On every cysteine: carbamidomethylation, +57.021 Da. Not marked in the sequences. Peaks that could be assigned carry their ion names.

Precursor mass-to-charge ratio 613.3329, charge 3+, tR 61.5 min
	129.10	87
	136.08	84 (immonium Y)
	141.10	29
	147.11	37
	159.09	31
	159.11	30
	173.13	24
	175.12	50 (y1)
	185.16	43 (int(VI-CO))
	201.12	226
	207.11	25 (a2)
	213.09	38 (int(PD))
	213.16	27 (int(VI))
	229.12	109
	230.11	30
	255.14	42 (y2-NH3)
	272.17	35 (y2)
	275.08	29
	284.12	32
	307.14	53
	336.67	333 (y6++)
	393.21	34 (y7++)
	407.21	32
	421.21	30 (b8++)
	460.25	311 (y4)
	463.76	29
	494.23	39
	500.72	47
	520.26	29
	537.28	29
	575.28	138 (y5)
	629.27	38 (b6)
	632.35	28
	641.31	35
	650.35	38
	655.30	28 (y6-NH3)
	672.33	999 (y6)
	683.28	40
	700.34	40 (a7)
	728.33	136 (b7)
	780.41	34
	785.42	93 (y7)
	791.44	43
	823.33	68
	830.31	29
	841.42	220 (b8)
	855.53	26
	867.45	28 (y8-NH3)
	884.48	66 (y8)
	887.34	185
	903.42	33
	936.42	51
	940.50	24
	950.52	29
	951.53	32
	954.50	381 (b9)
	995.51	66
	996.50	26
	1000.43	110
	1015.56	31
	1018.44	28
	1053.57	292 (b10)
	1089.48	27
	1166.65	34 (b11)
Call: YAAEHGVILVIPDTSPR
Probability correct: 0.99
Modifications: none; Chemical formula: C83H132N22O25; Error: +1.9 ppm; Intensity explained: 65%; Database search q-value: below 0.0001; Organism: Nasonia vitripennis; Observed mass: 1836.977 Da

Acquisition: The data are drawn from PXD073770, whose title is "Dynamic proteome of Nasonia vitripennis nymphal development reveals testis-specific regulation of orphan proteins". The biological material was derived from Nasonia vitripennis. The digestion used trypsin. Instrument = Q Exactive HF.